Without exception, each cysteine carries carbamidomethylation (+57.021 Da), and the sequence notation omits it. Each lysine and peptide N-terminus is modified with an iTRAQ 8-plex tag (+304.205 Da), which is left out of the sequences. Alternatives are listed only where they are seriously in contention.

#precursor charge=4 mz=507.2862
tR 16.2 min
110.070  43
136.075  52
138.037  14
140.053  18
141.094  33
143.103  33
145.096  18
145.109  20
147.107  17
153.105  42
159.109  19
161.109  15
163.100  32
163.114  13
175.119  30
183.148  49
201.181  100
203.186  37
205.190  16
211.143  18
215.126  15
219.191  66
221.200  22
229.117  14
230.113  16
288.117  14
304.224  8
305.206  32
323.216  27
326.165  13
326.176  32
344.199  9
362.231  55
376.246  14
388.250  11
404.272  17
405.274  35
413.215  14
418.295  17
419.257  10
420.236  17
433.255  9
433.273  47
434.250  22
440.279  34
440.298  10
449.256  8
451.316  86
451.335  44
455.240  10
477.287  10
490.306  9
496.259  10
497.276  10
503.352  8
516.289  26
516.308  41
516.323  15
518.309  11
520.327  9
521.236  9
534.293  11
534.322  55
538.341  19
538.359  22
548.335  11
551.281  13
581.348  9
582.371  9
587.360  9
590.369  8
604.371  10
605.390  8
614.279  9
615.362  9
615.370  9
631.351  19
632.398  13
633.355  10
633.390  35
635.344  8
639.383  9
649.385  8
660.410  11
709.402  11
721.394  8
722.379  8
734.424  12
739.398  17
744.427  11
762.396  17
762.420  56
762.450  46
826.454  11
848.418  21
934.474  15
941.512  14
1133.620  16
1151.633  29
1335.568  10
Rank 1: GATVEIPLDSSNSK [confident, 99%]
PTMs: only the fixed ones | Share of listed intensity explained: 24% | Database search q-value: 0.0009
Explained peaks: y1 (451.32) | y2 (538.34) | y5 (826.45) | y8 (1151.63) | b1 (362.23) | b2 (433.27) | b3 (534.32) | b4 (633.39) | b5 (762.42) | y8-18 (1133.62) | b3-18 (516.31) | b4-18 (615.37) | b5-18 (744.43) | a2 (405.27) | a4 (605.39) | internal PLDSSN (614.28)

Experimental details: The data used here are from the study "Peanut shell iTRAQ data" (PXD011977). The sample is from Arachis hypogaea. The sample: run type: fraction series; material: shell; extract: high-pH reversed-phase peptide fraction; itraq channels: mixed treatment conditions. For digestion, trypsin was used. Analysis was carried out on TripleTOF 5600.